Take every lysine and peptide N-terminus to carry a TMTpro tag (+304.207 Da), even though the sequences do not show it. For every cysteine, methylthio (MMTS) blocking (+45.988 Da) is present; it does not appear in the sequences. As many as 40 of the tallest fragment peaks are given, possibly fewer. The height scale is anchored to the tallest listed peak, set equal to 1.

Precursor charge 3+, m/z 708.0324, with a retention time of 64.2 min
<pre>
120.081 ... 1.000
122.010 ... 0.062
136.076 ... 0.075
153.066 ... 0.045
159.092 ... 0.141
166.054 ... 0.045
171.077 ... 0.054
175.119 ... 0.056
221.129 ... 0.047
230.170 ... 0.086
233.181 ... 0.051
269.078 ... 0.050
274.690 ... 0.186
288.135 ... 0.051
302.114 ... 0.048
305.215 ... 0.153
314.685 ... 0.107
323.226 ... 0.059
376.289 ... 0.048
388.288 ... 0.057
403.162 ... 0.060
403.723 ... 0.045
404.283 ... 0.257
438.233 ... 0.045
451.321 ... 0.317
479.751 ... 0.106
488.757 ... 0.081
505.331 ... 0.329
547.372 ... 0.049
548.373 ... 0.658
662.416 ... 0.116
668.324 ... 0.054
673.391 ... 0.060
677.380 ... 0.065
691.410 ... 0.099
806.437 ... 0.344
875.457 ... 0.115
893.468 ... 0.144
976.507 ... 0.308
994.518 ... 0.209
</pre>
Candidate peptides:
1. VTWDSTFCAVNPK, 0.99
Modifications: only the fixed ones
Elemental formula: C83[13C]14H150N18[15N]4O26S2
Intensity explained: 78%
Backbone bonds with an ion: 9 of 12
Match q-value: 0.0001
Protein match: Coronin-1B (CORO1B, Q9BR76)
Location: 34-46
Measured neutral mass: 2121.075 Da
Order taken from the database: F7-V10
Identified fragments:
immonium F 120.081
immonium W 159.092
y2^2 274.690
internal TW 288.135
internal WD 302.114
tag ion 305.215
a1 376.289
internal TWD 403.162
b1 404.283
y1 451.321
b2 505.331
y2 548.373
y3 662.416
b3 691.410
b4 806.437
b5-18 875.457
b5 893.468
b6-18 976.507
b6 994.518

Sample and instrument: The biological material was derived from Homo sapiens. Digestion protease: trypsin. For these measurements the instrument was Orbitrap Exploris 480 and fragmentation was done by HCD.